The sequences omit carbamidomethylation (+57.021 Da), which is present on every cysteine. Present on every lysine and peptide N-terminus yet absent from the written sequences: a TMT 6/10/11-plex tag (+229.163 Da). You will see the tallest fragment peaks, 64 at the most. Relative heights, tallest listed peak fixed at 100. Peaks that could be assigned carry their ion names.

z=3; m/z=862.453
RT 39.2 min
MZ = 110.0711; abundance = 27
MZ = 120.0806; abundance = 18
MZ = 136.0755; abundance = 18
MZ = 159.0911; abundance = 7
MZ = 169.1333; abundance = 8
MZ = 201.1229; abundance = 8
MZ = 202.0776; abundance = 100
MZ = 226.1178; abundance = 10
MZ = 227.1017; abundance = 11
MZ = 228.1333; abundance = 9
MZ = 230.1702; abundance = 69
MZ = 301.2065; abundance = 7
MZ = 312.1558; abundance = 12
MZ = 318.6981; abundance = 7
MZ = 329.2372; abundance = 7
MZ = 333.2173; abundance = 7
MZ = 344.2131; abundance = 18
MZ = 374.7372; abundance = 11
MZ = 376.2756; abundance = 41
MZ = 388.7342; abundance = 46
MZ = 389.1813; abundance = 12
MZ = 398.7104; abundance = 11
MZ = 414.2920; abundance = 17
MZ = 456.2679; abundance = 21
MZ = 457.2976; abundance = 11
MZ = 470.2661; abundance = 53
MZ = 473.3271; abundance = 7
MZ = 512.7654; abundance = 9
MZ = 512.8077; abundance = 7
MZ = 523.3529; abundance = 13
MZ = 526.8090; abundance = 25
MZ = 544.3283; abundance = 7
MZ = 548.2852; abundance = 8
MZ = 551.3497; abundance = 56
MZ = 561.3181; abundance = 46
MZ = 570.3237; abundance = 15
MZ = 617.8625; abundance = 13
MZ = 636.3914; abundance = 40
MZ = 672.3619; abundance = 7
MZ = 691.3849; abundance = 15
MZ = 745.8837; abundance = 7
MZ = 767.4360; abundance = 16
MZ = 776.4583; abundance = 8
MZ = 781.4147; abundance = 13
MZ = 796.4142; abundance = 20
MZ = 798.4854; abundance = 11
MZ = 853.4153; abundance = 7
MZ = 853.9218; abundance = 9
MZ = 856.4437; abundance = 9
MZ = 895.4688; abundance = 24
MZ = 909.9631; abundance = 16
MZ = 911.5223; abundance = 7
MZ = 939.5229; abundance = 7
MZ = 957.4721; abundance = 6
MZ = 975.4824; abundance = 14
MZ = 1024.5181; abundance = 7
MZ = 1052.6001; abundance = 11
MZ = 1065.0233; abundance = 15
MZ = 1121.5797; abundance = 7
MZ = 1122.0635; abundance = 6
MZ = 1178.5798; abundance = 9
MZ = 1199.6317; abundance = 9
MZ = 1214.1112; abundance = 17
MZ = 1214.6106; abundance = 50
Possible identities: no confident match

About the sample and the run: Derived from Chryseobacterium sp. P567. Experimental condition: strain: WX1; material: cells; time: 24 h; medium: doxycycline degradation medium. For digestion, trypsin was used. Acquisition details: instrument Orbitrap Exploris 480, fragmentation HCD.